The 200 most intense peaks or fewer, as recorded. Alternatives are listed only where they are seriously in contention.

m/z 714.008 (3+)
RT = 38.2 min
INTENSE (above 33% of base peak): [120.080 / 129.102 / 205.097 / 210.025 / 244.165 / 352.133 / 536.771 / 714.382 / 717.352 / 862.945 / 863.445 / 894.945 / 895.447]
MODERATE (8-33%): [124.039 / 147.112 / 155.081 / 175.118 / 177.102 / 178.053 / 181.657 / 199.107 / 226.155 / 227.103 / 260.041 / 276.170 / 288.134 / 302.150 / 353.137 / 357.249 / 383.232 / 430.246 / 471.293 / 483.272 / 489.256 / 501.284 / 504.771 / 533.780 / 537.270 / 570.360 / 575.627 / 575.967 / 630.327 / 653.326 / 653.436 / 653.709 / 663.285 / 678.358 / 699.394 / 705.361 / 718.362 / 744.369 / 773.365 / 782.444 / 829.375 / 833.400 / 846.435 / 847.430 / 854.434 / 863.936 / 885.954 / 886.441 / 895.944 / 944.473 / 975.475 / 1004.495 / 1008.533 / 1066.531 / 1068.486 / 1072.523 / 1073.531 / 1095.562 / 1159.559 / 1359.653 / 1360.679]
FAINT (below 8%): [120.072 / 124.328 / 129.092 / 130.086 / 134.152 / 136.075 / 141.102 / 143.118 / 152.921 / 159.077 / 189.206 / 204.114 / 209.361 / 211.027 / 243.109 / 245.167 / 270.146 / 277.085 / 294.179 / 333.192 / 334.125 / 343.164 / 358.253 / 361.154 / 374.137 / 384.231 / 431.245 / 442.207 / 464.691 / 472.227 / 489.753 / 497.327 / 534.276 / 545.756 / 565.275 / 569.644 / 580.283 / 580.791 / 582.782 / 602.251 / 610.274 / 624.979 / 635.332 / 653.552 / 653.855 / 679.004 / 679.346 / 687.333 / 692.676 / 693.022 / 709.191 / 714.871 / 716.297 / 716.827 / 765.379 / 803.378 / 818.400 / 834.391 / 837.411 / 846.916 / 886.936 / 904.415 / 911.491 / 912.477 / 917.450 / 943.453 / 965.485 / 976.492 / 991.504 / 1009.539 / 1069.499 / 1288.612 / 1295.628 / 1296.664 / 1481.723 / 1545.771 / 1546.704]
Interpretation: FGM(ox)PGFKAESPEM(ox)EVNLPK 99%
Mods: oxidation on M3 and oxidation on M13; Monoisotopic mass: 2139.0017 Da; Explained intensity: 59%; Bonds covered: 15 of 18; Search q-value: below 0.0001; Protein: AHNAK nucleoprotein (Ahnak, E9Q616); Organism: Mus musculus; Precursor neutral mass: 2139.002 Da; Stretches of unproven order: F1-G2, P4-F6
Assignments:
m/z 120.080: imm F
m/z 129.102: y1-H2O
m/z 130.086: y1-NH3
m/z 147.112: y1
m/z 155.081: int PG
m/z 177.102: a2
m/z 199.107: int PE-CO
m/z 205.097: b2
m/z 226.155: y2-H2O
m/z 227.103: int PE
m/z 244.165: y2
m/z 245.167: y2 13C
m/z 276.170: int FK
m/z 277.085: int EM(ox)
m/z 288.134: b3-CH4SO
m/z 302.150: int PGF
m/z 333.192: int GFK
m/z 334.125: b3-H2O
m/z 343.164: int EVN
m/z 352.133: b3
m/z 353.137: b3 13C
m/z 357.249: y3
m/z 358.253: y3 13C
m/z 374.137: int PEM(ox)
m/z 430.246: int PGFK
m/z 431.245: int PGFK 13C
m/z 442.207: b5-CH4SO
m/z 471.293: y4
m/z 501.284: int PGFKA
m/z 504.771: y9-CH4SO^2+
m/z 536.771: y9^2+
m/z 537.270: y9^2+ 13C
m/z 570.360: y5
m/z 580.283: y10^2+
m/z 602.251: int PEM(ox)EV
m/z 630.327: int PGFKAE
m/z 692.676: prec-CH4SO^3+
m/z 699.394: y6
m/z 744.369: y13^2+
m/z 782.444: y7-CH4SO
m/z 834.391: b8-H2O
m/z 837.411: y15-H2O^2+
m/z 846.435: y7
m/z 862.945: y16-CH4SO^2+
m/z 863.445: y16-CH4SO^2+ 13C
m/z 885.954: y16-H2O^2+
m/z 886.441: y16-NH3^2+
m/z 886.936: y16-NH3^2+ 13C
m/z 894.945: y16^2+
m/z 895.447: y16^2+ 13C
m/z 895.944: y16^2+ 13C2
m/z 917.450: b9-CH4SO
m/z 975.475: y8
m/z 1008.533: y9-CH4SO
m/z 1009.539: y9-CH4SO 13C
m/z 1068.486: b10
m/z 1072.523: y9
m/z 1073.531: y9 13C
m/z 1095.562: y10-CH4SO
m/z 1159.559: y10
m/z 1288.612: y11
m/z 1359.653: y12

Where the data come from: The origin of the sample is Mus musculus. Recorded for this sample: material: keratinocytes; genotype: Cre-inducible TurboID-MAP3K1 transgenic. Digestion of the proteins employed trypsin. Instrument used: Orbitrap Eclipse. Fragmentation used: HCD.